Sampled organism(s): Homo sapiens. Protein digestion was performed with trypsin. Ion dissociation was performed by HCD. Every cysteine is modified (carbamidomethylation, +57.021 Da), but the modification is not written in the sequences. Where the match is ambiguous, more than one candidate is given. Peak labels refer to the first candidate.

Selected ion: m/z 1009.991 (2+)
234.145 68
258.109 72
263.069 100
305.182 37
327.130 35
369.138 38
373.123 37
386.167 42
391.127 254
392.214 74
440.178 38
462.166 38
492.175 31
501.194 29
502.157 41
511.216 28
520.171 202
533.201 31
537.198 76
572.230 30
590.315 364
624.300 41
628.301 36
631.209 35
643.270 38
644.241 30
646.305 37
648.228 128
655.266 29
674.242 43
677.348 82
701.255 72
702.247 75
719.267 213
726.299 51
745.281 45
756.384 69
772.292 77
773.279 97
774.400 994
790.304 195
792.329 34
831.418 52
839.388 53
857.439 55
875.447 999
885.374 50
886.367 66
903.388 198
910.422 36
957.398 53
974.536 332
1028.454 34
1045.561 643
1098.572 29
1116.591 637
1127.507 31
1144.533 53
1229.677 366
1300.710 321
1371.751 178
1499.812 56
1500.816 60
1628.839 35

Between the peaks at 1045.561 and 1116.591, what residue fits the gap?
The match is alanine (A): gap 71.030, residue mass 71.037.

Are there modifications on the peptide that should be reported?
Yes. Present: oxidation on M1.

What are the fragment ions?
234.145 → y2
258.109 → int QE
263.069 → b2
305.182 → y3
327.130 → b3-CH4SO
386.167 → int QEQ
391.127 → b3
392.214 → y4
492.175 → a4
501.194 → int DQEQ
502.157 → b4-H2O
520.171 → b4
590.315 → y6
631.209 → b5-NH3
648.228 → b5
655.266 → b6-CH4SO
677.348 → y7
701.255 → b6-H2O
702.247 → b6-NH3
719.267 → b6
756.384 → y8-H2O
772.292 → b7-H2O
773.279 → b7-NH3
774.400 → y8
790.304 → b7
839.388 → b8-CH4SO
857.439 → y9-H2O
875.447 → y9
885.374 → b8-H2O
886.367 → b8-NH3
903.388 → b8
910.422 → b9-CH4SO
957.398 → b9-NH3
1045.561 → y11
1098.572 → y12-H2O
1116.591 → y12
1127.507 → b11-NH3
1144.533 → b11
1229.677 → y13
1300.710 → y14
1371.751 → y15
1499.812 → y16
1500.816 → y16 isotope
1628.839 → y17

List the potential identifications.
M(+15.99)DQEQAALAAVTPSPTSASK [very high, 99%]

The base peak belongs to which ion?
That peak, m/z 875.447, is y9: the last 9 residues (TPSPTSASK), charge 1+.

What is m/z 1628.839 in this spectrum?
m/z 1628.839 is identified as y17, representing the last 17 residues (EQAALAAVTPSPTSASK), charge 1+.